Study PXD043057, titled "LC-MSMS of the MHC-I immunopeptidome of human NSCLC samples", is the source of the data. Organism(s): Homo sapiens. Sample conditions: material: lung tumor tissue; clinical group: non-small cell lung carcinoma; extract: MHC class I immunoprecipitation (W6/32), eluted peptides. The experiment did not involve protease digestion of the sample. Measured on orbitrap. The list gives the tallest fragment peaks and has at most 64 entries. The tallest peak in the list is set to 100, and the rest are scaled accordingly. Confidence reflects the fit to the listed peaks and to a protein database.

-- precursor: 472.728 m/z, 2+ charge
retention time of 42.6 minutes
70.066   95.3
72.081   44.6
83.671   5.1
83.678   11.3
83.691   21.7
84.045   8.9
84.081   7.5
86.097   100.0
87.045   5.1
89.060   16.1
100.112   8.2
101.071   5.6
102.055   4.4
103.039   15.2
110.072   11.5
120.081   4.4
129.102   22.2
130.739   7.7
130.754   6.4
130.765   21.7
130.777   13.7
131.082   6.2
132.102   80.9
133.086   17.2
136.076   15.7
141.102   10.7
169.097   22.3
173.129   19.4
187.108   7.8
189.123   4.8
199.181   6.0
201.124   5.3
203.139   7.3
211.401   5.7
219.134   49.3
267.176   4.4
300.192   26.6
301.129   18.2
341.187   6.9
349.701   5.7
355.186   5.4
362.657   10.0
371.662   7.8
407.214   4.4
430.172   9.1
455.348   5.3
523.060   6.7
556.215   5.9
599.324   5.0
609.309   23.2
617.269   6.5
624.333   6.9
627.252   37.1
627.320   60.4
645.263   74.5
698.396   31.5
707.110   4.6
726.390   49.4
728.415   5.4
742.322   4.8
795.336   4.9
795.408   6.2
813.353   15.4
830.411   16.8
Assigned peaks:
70.066: imm(P)
84.045: imm(E-18)
86.097: imm(L/I)
102.055: imm(E)
110.072: imm(H)
132.102: y1
136.076: imm(Y)
141.102: int AP-28
169.097: int AP
203.139: y2
300.192: y3
301.129: b2
362.657: b7-18^2+
371.662: b7^2+
430.172: b3
556.215: b5-18
617.269: a6
627.252: b6-18
645.263: b6
742.322: b7
795.336: b8-18
813.353: b8
Candidate: YHEGSAPAL - 0.99
PTMs: none; Bond coverage: 5 of 8; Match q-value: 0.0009; Protein match: Intermembrane lipid transfer protein VPS13C (VPS13C, Q709C8); Protein positions: 2970-2978